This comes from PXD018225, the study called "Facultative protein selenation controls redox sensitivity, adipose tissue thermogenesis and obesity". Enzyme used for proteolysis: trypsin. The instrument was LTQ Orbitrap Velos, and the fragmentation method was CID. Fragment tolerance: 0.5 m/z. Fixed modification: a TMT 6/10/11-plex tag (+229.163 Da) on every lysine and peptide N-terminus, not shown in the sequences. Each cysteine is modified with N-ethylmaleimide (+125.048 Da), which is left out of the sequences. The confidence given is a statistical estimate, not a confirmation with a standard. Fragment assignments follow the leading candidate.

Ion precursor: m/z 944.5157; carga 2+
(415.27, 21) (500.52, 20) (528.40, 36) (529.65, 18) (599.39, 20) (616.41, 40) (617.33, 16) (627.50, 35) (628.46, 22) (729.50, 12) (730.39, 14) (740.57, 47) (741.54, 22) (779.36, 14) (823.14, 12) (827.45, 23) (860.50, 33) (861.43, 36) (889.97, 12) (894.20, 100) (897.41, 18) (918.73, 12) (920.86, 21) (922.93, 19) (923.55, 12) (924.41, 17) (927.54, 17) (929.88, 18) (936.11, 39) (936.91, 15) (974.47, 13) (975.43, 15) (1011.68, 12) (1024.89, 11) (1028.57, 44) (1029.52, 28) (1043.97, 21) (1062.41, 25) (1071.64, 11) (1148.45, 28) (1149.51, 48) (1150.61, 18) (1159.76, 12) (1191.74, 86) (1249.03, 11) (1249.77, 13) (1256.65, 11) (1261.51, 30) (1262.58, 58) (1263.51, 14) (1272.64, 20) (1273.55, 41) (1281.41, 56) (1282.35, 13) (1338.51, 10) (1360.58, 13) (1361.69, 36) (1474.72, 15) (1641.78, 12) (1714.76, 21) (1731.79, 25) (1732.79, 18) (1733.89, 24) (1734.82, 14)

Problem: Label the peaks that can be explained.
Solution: {"616.41": "y6", "860.50": "y8", "974.47": "y9", "1148.45": "y11", "1261.51": "y12", "1360.58": "y13", "415.27": "b2", "528.40": "b3", "627.50": "b4", "740.57": "b5", "827.45": "b6", "1028.57": "b8", "1272.64": "b10", "897.41": "b7-NH3", "1011.68": "b8-NH3", "500.52": "a3", "599.39": "a4 or y6-NH3", "617.33": "y6 M+1", "741.54": "b5 M+1", "1029.52": "b8 M+1"}

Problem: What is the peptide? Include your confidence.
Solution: GQLVLSSNPFPGASER (confidence 0.99)

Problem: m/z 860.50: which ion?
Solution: m/z 860.50 is y8: the last 8 residues (PFPGASER), charge 1+.

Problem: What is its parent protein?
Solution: m7GpppN-mRNA hydrolase NUDT17 (Nudt17, Q9CWD3), residues 45 to 60.

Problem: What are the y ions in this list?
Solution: y6, y8, y9, y11, y12 and y13.